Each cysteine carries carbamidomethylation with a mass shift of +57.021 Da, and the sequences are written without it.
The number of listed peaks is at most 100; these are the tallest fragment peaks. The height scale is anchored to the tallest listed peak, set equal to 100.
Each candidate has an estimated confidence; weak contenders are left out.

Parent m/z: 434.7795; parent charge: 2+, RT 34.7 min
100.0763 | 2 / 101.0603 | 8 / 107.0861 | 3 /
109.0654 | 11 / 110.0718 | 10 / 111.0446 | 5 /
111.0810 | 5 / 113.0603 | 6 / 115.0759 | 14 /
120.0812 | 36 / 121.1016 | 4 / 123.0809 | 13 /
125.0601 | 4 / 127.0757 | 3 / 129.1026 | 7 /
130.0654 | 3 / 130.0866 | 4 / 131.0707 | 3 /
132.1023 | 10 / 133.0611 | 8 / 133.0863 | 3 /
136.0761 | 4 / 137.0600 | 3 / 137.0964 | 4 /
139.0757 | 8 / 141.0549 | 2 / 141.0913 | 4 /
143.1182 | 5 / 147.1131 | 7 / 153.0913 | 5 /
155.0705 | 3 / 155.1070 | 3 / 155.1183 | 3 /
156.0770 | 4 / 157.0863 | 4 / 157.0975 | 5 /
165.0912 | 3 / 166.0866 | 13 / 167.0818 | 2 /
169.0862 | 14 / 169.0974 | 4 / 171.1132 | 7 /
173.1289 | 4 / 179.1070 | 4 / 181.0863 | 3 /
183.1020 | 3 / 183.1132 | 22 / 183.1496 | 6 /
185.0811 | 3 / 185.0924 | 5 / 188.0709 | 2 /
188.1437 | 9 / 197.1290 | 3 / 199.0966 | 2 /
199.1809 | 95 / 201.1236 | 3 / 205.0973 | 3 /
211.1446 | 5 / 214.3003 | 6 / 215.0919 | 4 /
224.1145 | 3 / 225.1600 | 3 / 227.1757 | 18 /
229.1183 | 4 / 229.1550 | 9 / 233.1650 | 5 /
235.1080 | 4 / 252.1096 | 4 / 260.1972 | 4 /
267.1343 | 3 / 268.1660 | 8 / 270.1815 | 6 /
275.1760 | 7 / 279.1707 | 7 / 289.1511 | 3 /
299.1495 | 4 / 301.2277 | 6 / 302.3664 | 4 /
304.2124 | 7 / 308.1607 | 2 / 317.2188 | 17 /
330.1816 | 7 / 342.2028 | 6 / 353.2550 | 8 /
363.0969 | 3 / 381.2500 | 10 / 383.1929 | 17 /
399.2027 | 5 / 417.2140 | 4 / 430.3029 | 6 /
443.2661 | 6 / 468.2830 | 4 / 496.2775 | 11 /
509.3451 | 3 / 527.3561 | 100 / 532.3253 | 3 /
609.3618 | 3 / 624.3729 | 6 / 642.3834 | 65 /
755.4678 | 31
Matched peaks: 129.1026 (y1-H2O), 130.0866 (y1-NH3), 143.1182 (internal LG-CO), 147.1131 (y1), 171.1132 (internal LG), 183.1496 (internal PL-CO), 199.1809 (a2), 201.1236 (internal LD-CO), 211.1446 (internal PL), 227.1757 (b2), 229.1183 (internal LD), 260.1972 (y2), 268.1660 (internal PLG), 317.2188 (y3), 342.2028 (b3), 381.2500 (internal PLGI), 383.1929 (internal DPLG), 430.3029 (y4), 527.3561 (y5), 609.3618 (b6), 624.3729 (y6-H2O), 642.3834 (y6), 755.4678 (y7)
Proposed peptide: LLDPLGIK
Conf.: 0.99
PTMs: none | Molecular formula: C41H73N9O11 | Monoisotopic mass: 867.5430 Da | Intensity explained: 50% | Bond coverage: 7 of 7 | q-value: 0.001

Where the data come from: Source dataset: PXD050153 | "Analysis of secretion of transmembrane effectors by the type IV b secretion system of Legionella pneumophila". Sample origin: Legionella pneumophila. Peptides were produced with trypsin as the protease. Instrument: Q Exactive, HCD.